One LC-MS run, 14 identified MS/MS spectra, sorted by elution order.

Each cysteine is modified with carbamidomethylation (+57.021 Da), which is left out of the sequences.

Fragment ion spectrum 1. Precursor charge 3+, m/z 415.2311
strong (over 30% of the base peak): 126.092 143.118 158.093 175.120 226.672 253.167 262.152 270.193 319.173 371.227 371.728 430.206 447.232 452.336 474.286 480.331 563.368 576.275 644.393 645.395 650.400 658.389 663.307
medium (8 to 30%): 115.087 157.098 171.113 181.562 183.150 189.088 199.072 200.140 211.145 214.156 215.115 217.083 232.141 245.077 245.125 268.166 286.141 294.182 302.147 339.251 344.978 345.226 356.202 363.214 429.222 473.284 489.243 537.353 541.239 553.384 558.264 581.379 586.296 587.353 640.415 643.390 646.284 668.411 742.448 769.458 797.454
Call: LRPITSEQGSR, 99%
Formula: C51H90N18O18 | Theoretical neutral mass: 1242.6680 Da | Organism: Saccharomyces cerevisiae | Residues whose order the peaks leave open: L1-R2, P3-I4
Labelled peaks: y1-NH3 at 158.093, y1 at 175.120, int(PI-CO) at 183.150, int(TS) at 189.088, int(SE-H2O) at 199.072, int(PI) at 211.145, y4-H2O(2+) at 215.115, int(SE) at 217.083, y2-NH3 at 245.125, b2-NH3 at 253.167, y2 at 262.152, b2 at 270.193, y3-NH3 at 302.147, y3 at 319.173, a3 at 339.251, y4-H2O at 429.222, y4-NH3 at 430.206, y4 at 447.232, a4 at 452.336, b4 at 480.331, a5 at 553.384, y5-H2O at 558.264, b5-H2O at 563.368, y5 at 576.275, b5 at 581.379, a6 at 640.415, y6-NH3 at 646.284, b6-H2O at 650.400, y6 at 663.307, b6 at 668.411, a7 at 769.458, b7 at 797.454

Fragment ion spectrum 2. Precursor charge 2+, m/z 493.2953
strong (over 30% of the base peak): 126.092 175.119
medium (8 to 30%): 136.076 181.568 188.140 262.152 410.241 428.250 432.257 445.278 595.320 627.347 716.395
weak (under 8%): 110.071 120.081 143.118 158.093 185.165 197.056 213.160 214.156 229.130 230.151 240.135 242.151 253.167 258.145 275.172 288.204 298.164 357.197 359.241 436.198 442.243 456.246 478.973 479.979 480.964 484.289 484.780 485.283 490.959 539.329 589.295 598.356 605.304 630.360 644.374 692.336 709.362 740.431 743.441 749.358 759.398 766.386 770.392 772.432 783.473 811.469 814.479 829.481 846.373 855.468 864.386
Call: IREVEIAR, 99%
Formula: C42H76N14O13 | Theoretical neutral mass: 984.5716 Da | Organism: Saccharomyces cerevisiae | Residues whose order the peaks leave open: I1-R2, E3-E5
Labelled peaks: y1-NH3 at 158.093, y1 at 175.119, y2-NH3 at 229.130, b2-NH3 at 253.167, y3 at 359.241, prec-H2O(2+) at 484.289, prec-NH3(2+) at 484.780, b5 at 627.347, y6 at 716.395, b6 at 740.431, a7 at 783.473, b7 at 811.469, y7-NH3 at 855.468

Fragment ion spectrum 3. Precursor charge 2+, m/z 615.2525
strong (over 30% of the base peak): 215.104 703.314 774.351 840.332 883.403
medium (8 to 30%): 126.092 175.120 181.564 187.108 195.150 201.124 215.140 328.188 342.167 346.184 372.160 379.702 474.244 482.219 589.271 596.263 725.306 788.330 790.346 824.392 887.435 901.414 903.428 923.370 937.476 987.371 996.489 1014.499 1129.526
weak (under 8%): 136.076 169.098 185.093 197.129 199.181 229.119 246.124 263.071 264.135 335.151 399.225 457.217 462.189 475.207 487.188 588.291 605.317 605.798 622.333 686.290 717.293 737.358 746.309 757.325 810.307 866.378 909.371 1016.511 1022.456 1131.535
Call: ELM(ox)DENFCR, 99%
Formula: C49H76N14O19S2 | Theoretical neutral mass: 1228.4853 Da | Organism: Saccharomyces cerevisiae | Residues whose order the peaks leave open: E1-L2
Labelled peaks: y1 at 175.120, a2 at 215.140, y2 at 335.151, b3-H2O at 372.160, y3 at 482.219, b4-H2O at 487.188, y4 at 596.263, y5 at 725.306, y6 at 840.332, y7-CH4SO at 923.370, y7 at 987.371

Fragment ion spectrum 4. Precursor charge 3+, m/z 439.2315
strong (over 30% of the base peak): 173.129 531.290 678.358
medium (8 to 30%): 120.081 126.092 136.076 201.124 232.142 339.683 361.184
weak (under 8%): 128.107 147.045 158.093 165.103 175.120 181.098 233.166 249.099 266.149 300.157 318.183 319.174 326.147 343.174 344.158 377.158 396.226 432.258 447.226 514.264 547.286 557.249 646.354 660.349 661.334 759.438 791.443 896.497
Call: YQQHIVDLSGR, 90%
Formula: C57H90N18O18 | Theoretical neutral mass: 1314.6680 Da | Organism: Saccharomyces cerevisiae | Residues whose order the peaks leave open: Y1-Q3
Labelled peaks: Imm-Y at 136.076, y1-NH3 at 158.093, y1 at 175.120, y2 at 232.142, y3 at 319.174, y4 at 432.258, y5 at 547.286, b4 at 557.249, y6 at 646.354, y7 at 759.438, y8 at 896.497

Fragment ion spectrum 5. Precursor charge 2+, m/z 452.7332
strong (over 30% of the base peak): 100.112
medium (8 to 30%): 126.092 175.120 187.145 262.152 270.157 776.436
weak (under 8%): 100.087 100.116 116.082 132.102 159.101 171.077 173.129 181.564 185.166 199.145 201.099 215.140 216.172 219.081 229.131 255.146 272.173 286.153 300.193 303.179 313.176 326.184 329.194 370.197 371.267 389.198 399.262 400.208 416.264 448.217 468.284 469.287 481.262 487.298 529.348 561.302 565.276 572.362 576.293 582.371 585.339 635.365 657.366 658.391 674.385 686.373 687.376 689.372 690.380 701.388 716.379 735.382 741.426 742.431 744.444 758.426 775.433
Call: DMELIQR, 90%
Formula: C37H65N11O13S | Theoretical neutral mass: 903.4484 Da | Organism: Saccharomyces cerevisiae | Residues whose order the peaks leave open: D1-M2
Labelled peaks: y1 at 175.120, a2 at 219.081, y2-NH3 at 286.153, y2 at 303.179, y3 at 416.264, y4 at 529.348, y5 at 658.391

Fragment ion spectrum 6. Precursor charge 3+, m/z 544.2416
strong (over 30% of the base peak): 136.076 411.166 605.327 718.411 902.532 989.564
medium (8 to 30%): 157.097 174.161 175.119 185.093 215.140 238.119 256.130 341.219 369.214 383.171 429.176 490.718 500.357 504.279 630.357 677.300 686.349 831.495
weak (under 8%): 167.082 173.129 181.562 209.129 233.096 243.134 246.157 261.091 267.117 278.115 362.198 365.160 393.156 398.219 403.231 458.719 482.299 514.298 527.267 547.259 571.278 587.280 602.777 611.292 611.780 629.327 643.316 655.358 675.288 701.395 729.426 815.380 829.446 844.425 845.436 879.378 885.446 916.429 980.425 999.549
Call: GGYMELTGFSHEM(ox)R, 90%
Formula: C69H103N19O23S2 | Theoretical neutral mass: 1629.6916 Da | Organism: Saccharomyces cerevisiae | Residues whose order the peaks leave open: G1-Y3, G8-F9, S10-M13
Labelled peaks: Imm-Y at 136.076, y1 at 175.119, b3 at 278.115, y8-CH4SO(2+) at 458.719, y8(2+) at 490.718, y9(2+) at 547.259, y10-H2O(2+) at 602.777, y5-CH4SO at 611.292, y10(2+) at 611.780, y5 at 675.288, y11(2+) at 677.300, y7-CH4SO at 815.380, y7 at 879.378, y8-CH4SO at 916.429, y8 at 980.425

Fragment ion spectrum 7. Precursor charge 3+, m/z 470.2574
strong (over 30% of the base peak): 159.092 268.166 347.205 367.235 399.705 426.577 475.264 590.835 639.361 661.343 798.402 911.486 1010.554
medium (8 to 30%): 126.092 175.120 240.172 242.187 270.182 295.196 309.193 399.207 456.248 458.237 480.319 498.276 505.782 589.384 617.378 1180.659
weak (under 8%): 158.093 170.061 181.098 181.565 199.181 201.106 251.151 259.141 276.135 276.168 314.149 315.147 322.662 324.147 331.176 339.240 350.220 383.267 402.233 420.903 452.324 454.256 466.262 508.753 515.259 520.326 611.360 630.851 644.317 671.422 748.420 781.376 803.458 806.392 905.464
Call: MPK(ac)VIHWQATR, 99%
Formula: C64H101N19O15S | Theoretical neutral mass: 1407.7445 Da | Organism: Saccharomyces cerevisiae | Residues whose order the peaks leave open: none
Labelled peaks: Imm-K(ac)-NH3 at 126.092, y1-NH3 at 158.093, Imm-W at 159.092, y1 at 175.120, a2 at 201.106, int(PK(ac)-CO) at 240.172, int(K(ac)V-CO) at 242.187, int(IH) at 251.151, y2-NH3 at 259.141, int(PK(ac)) at 268.166, int(K(ac)V) at 270.182, y2 at 276.168, int(WQ) at 315.147, y5-NH3(2+) at 322.662, int(HW) at 324.147, y5(2+) at 331.176, y3 at 347.205, int(VIH) at 350.220, int(PK(ac)V) at 367.235, int(K(ac)VI) at 383.267, b3 at 399.207, y6(2+) at 399.705, y10(3+) at 426.577, y7(2+) at 456.248, y4-NH3 at 458.237, y4 at 475.264, int(PK(ac)VI) at 480.319, b4 at 498.276, y8(2+) at 505.782, int(K(ac)VIH) at 520.326, y9(2+) at 590.835, b5 at 611.360, int(PK(ac)VIH) at 617.378, y10-NH3(2+) at 630.851, y10(2+) at 639.361, y5-NH3 at 644.317, y5 at 661.343, b6 at 748.420, y6-NH3 at 781.376, y6 at 798.402, int(PK(ac)VIHW) at 803.458, y7 at 911.486, y8 at 1010.554, y9 at 1180.659

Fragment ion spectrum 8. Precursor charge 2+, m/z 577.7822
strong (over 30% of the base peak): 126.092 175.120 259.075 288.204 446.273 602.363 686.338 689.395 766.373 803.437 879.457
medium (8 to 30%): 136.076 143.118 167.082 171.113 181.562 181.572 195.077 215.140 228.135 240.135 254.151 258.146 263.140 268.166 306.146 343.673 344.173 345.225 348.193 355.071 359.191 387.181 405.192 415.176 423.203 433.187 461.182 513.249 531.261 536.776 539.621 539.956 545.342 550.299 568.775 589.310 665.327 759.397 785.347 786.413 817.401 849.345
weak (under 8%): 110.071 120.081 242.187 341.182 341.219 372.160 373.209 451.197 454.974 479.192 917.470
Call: QM(ox)LTDFDIR, 99%
Formula: C49H79N13O17S | Theoretical neutral mass: 1153.5438 Da | Organism: Saccharomyces cerevisiae | Residues whose order the peaks leave open: Q1-M2, F6-D7
Labelled peaks: Imm-F at 120.081, y1 at 175.120, b2-NH3 at 259.075, y2 at 288.204, b3-NH3 at 372.160, y4 at 550.299, prec-H2O(2+) at 568.775, y5 at 665.327, y6 at 766.373, b7-H2O at 849.345, y7 at 879.457

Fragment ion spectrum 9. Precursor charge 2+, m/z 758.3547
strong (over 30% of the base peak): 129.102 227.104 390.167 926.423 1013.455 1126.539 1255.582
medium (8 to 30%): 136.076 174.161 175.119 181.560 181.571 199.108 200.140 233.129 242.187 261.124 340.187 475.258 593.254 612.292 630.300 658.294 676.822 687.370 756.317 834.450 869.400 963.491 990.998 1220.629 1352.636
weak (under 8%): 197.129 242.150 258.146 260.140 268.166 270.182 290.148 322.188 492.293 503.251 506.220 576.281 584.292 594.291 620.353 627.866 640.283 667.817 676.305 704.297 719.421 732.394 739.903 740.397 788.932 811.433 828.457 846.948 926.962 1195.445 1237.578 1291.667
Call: YPEISGLYSSEDR, 99%
Formula: C66H98N16O25 | Theoretical neutral mass: 1514.6889 Da | Organism: Saccharomyces cerevisiae | Residues whose order the peaks leave open: S10-E11
Labelled peaks: Imm-Y at 136.076, y1 at 175.119, int(PE-CO) at 199.108, int(PE) at 227.104, a2 at 233.129, int(ISG) at 258.146, b2 at 261.124, y2 at 290.148, int(PEI) at 340.187, b3 at 390.167, a4 at 475.258, b4 at 503.251, y4 at 506.220, y5 at 593.254, y12-H2O(2+) at 667.817, y12(2+) at 676.822, y6 at 756.317, y7 at 869.400, y8 at 926.423, y9 at 1013.455, y10 at 1126.539, y11-H2O at 1237.578, y11 at 1255.582, y12 at 1352.636

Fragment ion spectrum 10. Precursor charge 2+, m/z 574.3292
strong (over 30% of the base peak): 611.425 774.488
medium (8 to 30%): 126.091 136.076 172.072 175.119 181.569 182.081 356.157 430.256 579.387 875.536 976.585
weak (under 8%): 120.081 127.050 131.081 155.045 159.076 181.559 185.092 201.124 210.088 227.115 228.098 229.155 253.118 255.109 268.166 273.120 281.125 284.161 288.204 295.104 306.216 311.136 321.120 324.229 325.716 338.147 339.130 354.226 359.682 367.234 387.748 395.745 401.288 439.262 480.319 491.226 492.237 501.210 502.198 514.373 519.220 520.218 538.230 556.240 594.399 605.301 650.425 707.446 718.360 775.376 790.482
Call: GNTTYPILIR, 99%
Formula: C52H86N14O15 | Theoretical neutral mass: 1146.6397 Da | Organism: Saccharomyces cerevisiae | Residues whose order the peaks leave open: G1-N2
Labelled peaks: Imm-Y at 136.076, b2-NH3 at 155.045, b2 at 172.072, y1 at 175.119, b3-H2O at 255.109, b3 at 273.120, y2 at 288.204, y5(2+) at 306.216, int(PIL) at 324.229, b4-H2O at 356.157, y6(2+) at 387.748, y3 at 401.288, y4 at 514.373, b5-H2O at 519.220, y5-NH3 at 594.399, y5 at 611.425, y6 at 774.488, y7 at 875.536, y8 at 976.585

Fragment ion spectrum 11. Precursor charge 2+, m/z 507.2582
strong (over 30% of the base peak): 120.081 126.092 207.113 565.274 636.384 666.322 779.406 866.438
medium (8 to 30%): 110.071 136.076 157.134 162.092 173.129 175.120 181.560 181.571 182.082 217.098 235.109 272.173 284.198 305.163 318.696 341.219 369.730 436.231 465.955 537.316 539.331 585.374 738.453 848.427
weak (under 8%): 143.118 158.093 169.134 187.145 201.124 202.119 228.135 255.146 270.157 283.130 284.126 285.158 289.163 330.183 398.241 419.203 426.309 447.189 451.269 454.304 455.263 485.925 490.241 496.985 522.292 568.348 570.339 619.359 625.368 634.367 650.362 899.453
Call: FSLTEFNR, 99%
Formula: C46H68N12O14 | Theoretical neutral mass: 1012.4978 Da | Organism: Saccharomyces cerevisiae | Residues whose order the peaks leave open: none
Labelled peaks: Imm-F at 120.081, y1-NH3 at 158.093, int(SL-CO) at 173.129, y1 at 175.120, int(SL) at 201.124, a2 at 207.113, b2-H2O at 217.098, b2 at 235.109, y2 at 289.163, b3-H2O at 330.183, y3-NH3 at 419.203, y3 at 436.231, y4 at 565.274, y5 at 666.322, y6 at 779.406, y7-H2O at 848.427, y7 at 866.438

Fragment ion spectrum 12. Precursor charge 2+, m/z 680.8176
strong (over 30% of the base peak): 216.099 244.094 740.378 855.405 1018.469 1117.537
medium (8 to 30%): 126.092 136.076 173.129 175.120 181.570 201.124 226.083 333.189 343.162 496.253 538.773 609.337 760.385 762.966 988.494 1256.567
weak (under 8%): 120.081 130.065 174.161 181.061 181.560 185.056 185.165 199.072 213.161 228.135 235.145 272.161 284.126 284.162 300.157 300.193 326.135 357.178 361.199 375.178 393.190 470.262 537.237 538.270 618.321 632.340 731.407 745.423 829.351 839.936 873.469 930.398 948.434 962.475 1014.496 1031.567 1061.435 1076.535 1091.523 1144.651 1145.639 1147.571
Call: NEVYDMLYSAR, 99%
Formula: C59H89N15O20S | Theoretical neutral mass: 1359.6129 Da | Organism: Saccharomyces cerevisiae | Residues whose order the peaks leave open: N1-E2, S9-A10
Labelled peaks: Imm-Y at 136.076, y1 at 175.120, a2 at 216.099, b2-H2O at 226.083, b2 at 244.094, b3-NH3 at 326.135, y3 at 333.189, b3 at 343.162, y4 at 496.253, y5 at 609.337, y6 at 740.378, y7 at 855.405, y8 at 1018.469, y9 at 1117.537

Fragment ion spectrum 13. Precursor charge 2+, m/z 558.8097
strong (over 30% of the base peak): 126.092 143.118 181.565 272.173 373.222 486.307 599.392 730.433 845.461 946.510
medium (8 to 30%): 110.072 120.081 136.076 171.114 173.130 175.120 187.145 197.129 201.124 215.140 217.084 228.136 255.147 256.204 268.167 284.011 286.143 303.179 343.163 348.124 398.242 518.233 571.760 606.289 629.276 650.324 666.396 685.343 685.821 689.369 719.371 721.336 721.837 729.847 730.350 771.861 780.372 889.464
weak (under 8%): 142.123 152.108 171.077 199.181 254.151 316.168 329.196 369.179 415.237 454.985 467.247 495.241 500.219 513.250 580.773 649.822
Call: GLTDMLLTPR, 99%
Formula: C48H85N13O15S | Theoretical neutral mass: 1115.6009 Da | Organism: Saccharomyces cerevisiae | Residues whose order the peaks leave open: G1-L2
Labelled peaks: a2 at 143.118, b2 at 171.114, y1 at 175.120, int(LT-CO) at 187.145, int(LT-H2O) at 197.129, int(LT) at 215.140, int(TD) at 217.084, b3-H2O at 254.151, y2-NH3 at 255.147, y2 at 272.173, int(TDM) at 348.124, b4-H2O at 369.179, y3 at 373.222, y4 at 486.307, b5-H2O at 500.219, b5 at 518.233, y5 at 599.392, y6 at 730.433, y7 at 845.461, y8 at 946.510

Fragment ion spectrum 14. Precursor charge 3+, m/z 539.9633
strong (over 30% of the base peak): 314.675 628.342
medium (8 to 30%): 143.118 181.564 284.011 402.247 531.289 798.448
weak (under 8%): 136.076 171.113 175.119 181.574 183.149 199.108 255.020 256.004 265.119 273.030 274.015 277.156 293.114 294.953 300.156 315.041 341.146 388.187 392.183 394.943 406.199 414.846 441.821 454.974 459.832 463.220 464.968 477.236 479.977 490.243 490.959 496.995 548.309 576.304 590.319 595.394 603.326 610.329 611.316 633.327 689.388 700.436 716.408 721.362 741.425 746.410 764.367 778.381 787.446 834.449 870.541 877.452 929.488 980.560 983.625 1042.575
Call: AVEYLLMGIPENLR, 99%
Formula: C73H120N18O21S | Theoretical neutral mass: 1616.8596 Da | Organism: Saccharomyces cerevisiae | Residues whose order the peaks leave open: A1-V2, N12-L13
Labelled peaks: Imm-Y at 136.076, a2 at 143.118, b2 at 171.113, y1 at 175.119, int(EY-CO) at 265.119, int(YL) at 277.156, int(EY) at 293.114, b3 at 300.156, y5(2+) at 314.675, int(PEN) at 341.146, int(EYL-H2O) at 388.187, int(VEY) at 392.183, y3 at 402.247, int(EYL) at 406.199, b4 at 463.220, y4 at 531.289, a5 at 548.309, b5 at 576.304, y5-H2O at 610.329, y5-NH3 at 611.316, y5 at 628.342, b6 at 689.388, y6 at 741.425, y7 at 798.448, b8 at 877.452, y8 at 929.488, y9 at 1042.575

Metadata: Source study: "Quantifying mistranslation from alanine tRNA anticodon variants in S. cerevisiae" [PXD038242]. Sampled organism(s): Saccharomyces cerevisiae. Bead-beating lysis, reduction/alkylation, LysC digestion (or Sulfo-NHS acetylation plus trypsin for Lys variants), C18 stage-tip desalting; C18 nanoLC 95-min gradient, Orbitrap Eclipse data-dependent HCD MS/MS. Experimental condition: material: cells; medium: medium lacking leucine and uracil. Protease: trypsin. Peptides were fragmented with HCD and the spectra were recorded on Orbitrap Eclipse.